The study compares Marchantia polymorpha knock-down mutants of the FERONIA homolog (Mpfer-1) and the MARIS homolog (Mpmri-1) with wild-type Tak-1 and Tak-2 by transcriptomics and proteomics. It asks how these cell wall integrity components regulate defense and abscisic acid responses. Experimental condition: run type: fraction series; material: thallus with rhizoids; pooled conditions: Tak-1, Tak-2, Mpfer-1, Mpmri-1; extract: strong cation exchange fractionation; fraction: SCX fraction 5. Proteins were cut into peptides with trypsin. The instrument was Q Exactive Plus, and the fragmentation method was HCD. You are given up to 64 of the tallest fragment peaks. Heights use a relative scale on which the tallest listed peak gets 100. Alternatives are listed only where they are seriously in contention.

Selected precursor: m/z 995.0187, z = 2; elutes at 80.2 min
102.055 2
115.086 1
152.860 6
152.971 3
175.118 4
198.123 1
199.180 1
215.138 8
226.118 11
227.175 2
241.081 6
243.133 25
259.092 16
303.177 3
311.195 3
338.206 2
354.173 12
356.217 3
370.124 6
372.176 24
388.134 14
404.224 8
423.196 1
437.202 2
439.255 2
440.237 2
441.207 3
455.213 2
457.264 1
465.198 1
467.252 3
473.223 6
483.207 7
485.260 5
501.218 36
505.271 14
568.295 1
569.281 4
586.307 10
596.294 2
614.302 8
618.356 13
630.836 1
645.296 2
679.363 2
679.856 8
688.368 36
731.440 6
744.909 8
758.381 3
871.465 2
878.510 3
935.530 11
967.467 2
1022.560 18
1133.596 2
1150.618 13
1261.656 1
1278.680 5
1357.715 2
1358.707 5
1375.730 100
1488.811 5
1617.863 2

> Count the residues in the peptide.
17 residues in total.

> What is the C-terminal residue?
Arginine, R.

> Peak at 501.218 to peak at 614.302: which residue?
Difference 113.084, in line with leucine or isoleucine (L/I) (residue mass 113.084).

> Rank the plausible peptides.
  IEEELPQQSGFILTTQR | confident

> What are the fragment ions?
102.055 [Imm-E], 175.118 [y1], 198.123 [int PQ-CO], 199.180 [int IL-CO], 215.138 [a2], 226.118 [int PQ], 227.175 [int IL], 241.081 [int EE-H2O], 243.133 [b2], 259.092 [int EE], 303.177 [y2], 370.124 [int EEE-H2O], 372.176 [b3], 388.134 [int EEE], 404.224 [y3], 441.207 [int PQQS], 473.223 [a4], 483.207 [b4-H2O], 501.218 [b4], 505.271 [y4], 586.307 [a5], 596.294 [b5-H2O], 614.302 [b5], 618.356 [y5], 630.836 [y11-H2O^2+], 645.296 [int PQQSGF], 679.363 [y12-H2O^2+], 679.856 [y12-NH3^2+], 688.368 [y12^2+], 731.440 [y6], 744.909 [y13^2+], 878.510 [y7], 935.530 [y8], 967.467 [b8], 1022.560 [y9], 1133.596 [y10-NH3], 1150.618 [y10], 1261.656 [y11-NH3], 1278.680 [y11], 1357.715 [y12-H2O], 1358.707 [y12-NH3], 1375.730 [y12], 1488.811 [y13], 1617.863 [y14]